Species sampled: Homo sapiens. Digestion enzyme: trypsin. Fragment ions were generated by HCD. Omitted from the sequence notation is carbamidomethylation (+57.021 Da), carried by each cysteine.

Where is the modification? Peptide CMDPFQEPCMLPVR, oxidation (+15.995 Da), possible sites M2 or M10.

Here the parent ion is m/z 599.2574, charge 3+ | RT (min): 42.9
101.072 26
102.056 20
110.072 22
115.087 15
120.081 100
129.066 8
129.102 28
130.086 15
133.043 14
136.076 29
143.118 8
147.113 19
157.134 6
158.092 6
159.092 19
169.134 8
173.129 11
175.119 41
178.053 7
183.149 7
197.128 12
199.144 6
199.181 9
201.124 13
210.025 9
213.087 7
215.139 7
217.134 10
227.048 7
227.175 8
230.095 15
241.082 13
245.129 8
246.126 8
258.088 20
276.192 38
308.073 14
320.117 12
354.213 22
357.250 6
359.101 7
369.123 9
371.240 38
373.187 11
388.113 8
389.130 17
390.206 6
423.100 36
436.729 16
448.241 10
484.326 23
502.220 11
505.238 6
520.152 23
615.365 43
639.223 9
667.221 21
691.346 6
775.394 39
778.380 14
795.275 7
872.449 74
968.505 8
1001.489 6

The assignment to M2 agrees with y5 at 615.365, y6 at 775.394 and y7 at 872.449, while the assignment to M10 does not. The modification is on M2: CM[Oxidation]DPFQEPCMLPVR.

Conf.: very high, 99%
Fragment annotation: {"120.081": "imm(F)", "872.449": "y7", "615.365": "y5", "175.119": "y1", "775.394": "y6", "371.240": "y3", "423.100": "b3", "101.072": "imm(Q)", "520.152": "b4", "484.326": "y4", "354.213": "y3-NH3", "667.221": "b5", "102.056": "imm(E)", "389.130": "int(PCM)", "436.729": "y7 2+", "133.043": "a1", "308.073": "b2", "197.128": "int(PV)", "373.187": "int(PFQ)", "217.134": "int(PF-CO)", "639.223": "a5", "169.134": "int(PV-CO)", "245.129": "int(PF)", "213.087": "int(DP)", "359.101": "b3-CH4SO", "795.275": "b6", "158.092": "y1-NH3", "1001.489": "y8"}